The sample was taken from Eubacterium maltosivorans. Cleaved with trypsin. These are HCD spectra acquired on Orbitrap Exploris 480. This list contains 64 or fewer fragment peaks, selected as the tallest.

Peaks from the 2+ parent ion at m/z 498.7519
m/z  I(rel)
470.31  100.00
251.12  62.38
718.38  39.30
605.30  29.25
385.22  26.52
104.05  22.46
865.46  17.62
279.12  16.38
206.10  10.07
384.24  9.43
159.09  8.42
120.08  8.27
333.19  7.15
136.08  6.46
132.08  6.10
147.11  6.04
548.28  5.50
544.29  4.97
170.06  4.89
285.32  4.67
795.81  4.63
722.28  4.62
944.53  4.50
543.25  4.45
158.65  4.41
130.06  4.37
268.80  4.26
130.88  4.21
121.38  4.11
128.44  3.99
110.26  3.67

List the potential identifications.
MFLGTNWK - 99%

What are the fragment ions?
104.05 -> imm. M, 120.08 -> imm. F, 147.11 -> y(1), 159.09 -> imm. W, 251.12 -> a(2), 279.12 -> b(2), 333.19 -> y(2), 548.28 -> y(4), 605.30 -> y(5), 718.38 -> y(6), 865.46 -> y(7)